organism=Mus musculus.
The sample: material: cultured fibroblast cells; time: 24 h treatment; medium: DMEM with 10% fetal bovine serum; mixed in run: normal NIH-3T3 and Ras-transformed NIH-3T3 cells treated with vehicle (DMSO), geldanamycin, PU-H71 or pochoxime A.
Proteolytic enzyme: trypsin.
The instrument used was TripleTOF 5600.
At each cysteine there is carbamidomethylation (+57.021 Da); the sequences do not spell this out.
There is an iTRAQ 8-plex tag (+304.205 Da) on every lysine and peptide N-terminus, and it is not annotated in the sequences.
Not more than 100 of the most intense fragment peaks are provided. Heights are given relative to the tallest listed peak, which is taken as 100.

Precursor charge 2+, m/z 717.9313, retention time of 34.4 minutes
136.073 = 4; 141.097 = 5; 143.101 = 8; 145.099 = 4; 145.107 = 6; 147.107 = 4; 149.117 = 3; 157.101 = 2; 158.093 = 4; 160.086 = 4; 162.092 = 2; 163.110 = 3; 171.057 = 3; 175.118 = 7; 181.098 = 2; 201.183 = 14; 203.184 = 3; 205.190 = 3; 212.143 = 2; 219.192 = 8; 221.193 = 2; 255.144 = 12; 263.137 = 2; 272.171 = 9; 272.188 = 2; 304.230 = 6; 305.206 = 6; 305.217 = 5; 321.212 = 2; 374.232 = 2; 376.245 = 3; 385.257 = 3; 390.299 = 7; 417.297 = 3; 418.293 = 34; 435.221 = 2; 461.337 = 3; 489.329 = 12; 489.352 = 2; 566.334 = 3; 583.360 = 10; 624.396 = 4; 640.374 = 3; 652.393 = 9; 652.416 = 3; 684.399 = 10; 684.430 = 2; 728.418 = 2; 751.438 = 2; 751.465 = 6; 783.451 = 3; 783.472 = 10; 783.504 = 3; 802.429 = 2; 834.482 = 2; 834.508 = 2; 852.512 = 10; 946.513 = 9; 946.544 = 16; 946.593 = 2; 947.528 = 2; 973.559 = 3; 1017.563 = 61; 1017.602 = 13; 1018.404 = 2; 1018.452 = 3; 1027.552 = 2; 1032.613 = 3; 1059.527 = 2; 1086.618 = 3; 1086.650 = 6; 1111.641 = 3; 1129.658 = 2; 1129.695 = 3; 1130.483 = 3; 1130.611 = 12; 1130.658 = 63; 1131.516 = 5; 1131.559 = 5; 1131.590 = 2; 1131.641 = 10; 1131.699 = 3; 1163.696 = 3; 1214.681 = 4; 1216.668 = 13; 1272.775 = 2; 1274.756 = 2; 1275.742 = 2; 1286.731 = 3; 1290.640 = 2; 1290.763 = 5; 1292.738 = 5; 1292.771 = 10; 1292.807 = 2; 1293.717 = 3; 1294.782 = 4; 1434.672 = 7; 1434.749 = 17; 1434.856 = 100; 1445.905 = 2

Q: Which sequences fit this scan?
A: LAYVTPTIPR
Posterior probability: 99%

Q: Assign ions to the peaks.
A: 158.09 -> y1-NH3, 175.12 -> y1, 255.14 -> y2-NH3, 272.17 -> y2, 385.26 -> y3, 390.30 -> a1, 418.29 -> b1, 435.22 -> internal AYVT, 461.34 -> a2, 489.33 -> b2, 566.33 -> y5-NH3, 583.36 -> y5, 624.40 -> a3, 652.39 -> b3, 684.40 -> y6, 751.47 -> b4, 783.47 -> y7, 834.51 -> b5-H2O, 852.51 -> b5, 946.54 -> y8, 1017.56 -> y9, 1032.61 -> b7-H2O, 1163.70 -> b8, 1434.86 -> precursor

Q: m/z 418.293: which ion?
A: The peak at m/z 418.293 is the ion b1, which here means the first residue (L), charge 1+.